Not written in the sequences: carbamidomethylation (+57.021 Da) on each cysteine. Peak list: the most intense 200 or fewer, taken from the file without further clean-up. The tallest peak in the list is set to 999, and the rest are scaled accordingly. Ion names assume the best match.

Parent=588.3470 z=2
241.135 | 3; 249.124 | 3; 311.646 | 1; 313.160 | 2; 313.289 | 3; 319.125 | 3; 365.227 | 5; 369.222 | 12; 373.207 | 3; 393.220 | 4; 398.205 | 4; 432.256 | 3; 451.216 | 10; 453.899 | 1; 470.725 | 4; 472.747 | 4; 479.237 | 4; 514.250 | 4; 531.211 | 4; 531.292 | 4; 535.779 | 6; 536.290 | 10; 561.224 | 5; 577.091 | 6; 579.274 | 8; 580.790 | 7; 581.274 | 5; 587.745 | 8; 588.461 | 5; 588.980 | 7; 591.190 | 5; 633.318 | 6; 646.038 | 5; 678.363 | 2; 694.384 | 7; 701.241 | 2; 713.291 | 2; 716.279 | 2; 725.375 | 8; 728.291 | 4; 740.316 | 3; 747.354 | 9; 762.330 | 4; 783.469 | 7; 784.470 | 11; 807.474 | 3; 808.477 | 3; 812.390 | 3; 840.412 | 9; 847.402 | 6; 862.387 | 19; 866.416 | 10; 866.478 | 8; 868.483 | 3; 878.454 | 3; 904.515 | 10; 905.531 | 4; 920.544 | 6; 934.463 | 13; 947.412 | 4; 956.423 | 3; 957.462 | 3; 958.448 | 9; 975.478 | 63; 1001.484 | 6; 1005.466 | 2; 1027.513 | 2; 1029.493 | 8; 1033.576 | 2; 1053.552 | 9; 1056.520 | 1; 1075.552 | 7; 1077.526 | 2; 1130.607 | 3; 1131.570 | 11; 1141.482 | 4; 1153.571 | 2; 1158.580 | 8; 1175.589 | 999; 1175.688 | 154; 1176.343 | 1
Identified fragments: 369.22 -> y3 +PPR; 783.47 -> y6 +K[hydroxyisobutyryl]SL; 920.54 -> y7 +H; 393.22 -> b4; 694.38 -> b6 +K[hydroxyisobutyryl]S; 807.47 -> b7 +L; 904.52 -> b8 +P; 365.23 -> a4; 1175.69 -> prec
Possible sequences: {"GVVHK[hydroxyisobutyryl]SLPPR": 0.25, "something else": 0.75}
Observed mass: 1174.679 Da

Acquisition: The sample is from Mus musculus. The study asks whether protein lactylation drives the transition from acute kidney injury to chronic kidney disease in mice. Severe and moderate ischemic AKI models (35 or 25 min bilateral renal ischemia) were compared, and the lactylome of kidney tissue was profiled over time after injury. Experimental condition: material: kidney. For digestion, trypsin was used. Source instrument: timsTOF Pro. Fragments with a clear isotope pattern were recalculated as singly charged ions.